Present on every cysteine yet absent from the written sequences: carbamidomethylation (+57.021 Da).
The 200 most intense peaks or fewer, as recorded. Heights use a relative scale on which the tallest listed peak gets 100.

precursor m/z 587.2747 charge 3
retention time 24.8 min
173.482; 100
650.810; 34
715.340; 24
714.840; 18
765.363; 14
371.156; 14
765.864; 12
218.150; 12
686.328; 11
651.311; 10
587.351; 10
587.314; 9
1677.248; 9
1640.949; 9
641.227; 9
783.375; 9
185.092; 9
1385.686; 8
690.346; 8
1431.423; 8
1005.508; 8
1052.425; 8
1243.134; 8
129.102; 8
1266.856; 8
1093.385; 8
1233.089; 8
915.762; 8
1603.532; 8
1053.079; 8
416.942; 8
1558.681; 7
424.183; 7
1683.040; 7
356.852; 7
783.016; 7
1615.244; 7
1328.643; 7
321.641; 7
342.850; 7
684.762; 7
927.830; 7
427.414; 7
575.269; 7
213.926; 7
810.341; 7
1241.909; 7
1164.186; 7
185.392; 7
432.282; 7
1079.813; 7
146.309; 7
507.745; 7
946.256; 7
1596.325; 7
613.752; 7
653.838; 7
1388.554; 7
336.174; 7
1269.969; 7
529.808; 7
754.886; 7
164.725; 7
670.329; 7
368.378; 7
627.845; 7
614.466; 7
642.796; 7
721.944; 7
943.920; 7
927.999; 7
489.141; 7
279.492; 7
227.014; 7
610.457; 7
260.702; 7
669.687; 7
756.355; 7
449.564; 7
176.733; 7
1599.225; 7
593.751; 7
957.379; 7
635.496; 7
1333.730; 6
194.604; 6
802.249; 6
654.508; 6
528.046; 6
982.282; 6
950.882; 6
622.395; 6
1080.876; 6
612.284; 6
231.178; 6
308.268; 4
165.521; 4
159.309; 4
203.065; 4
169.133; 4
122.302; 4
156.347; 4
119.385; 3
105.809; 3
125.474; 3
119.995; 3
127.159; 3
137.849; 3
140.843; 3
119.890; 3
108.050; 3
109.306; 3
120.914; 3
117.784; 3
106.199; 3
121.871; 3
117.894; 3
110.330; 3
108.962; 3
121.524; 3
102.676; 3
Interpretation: ETTGAGSAAHNESDTIAK (prob. 90%)
Mods: none
Formula: C70H114N22O31
Theoretical neutral mass: 1758.8020 Da
Error: +0.1 ppm
Share of listed intensity explained: 19%
Protein's organism: Chlamydomonas reinhardtii
Observed mass: 1758.802 Da
Order not shown by the fragments: E1-T2, G6-A9, H10-D14, T15-I16, A17-K18
Fragment ions:
650.810	y_13^2+
715.340	y_15^2+ M+1
714.840	y_15^2+
765.363	y_16^2+
371.156	b_4-18
765.864	y_16^2+ M+1
218.150	y_2
686.328	y_14^2+
651.311	y_13^2+ M+1
129.102	y_1-18
432.282	y_4
507.745	y_9^2+
756.355	y_16-18^2+

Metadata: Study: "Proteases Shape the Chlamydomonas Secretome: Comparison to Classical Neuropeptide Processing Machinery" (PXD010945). The sample derives from Chlamydomonas reinhardtii. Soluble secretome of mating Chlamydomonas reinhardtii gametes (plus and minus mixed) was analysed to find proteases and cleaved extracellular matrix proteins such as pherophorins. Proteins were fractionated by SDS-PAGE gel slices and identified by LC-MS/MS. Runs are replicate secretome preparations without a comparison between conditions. Recorded for this sample: material: soluble secretome of mating gametes; extract: SDS-PAGE gel slice, tryptic digest. Digestion of the proteins employed trypsin. Spectra from Orbitrap Fusion, fragmentation method HCD.